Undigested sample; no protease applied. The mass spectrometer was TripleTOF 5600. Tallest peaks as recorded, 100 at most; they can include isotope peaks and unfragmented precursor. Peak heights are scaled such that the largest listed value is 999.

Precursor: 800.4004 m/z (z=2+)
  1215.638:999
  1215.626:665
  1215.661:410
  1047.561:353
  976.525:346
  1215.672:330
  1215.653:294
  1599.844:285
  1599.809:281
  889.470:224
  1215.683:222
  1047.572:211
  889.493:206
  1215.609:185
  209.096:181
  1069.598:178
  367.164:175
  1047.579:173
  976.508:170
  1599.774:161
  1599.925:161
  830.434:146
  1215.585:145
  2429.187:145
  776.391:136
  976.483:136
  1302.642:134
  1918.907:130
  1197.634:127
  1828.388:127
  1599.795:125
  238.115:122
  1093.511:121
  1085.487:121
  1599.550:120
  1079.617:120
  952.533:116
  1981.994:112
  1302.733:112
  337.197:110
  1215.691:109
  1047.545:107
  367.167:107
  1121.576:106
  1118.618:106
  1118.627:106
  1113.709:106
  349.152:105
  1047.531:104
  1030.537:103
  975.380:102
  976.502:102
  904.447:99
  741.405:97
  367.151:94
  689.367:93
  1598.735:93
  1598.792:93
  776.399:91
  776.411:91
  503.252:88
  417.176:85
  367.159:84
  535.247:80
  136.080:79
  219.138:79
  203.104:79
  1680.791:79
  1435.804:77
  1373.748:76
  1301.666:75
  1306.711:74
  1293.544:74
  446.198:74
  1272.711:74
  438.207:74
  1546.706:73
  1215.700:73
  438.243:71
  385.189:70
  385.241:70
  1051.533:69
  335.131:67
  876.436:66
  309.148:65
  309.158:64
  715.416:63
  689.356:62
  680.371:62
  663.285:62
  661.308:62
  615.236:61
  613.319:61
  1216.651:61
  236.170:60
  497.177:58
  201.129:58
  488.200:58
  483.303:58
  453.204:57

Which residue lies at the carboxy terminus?
That is glutamine (Q).

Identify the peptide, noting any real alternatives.
EPASPAASISRLSGEQ - 99%

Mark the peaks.
689.36 [y6] | 776.39 [y7] | 889.47 [y8] | 976.51 [y9] | 1047.55 [y10] | 1215.64 [y12] | 1302.64 [y13] | 1030.54 [y10-NH3] | 1197.63 [y12-H2O] | 209.10 [b2-H2O] | 367.16 [b4-H2O] | 535.25 [b6-H2O] | 1306.71 [b14-H2O] | 1599.80 [parent]

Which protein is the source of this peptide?
Frizzled-6 (FZD6, O60353), residues 617 to 632.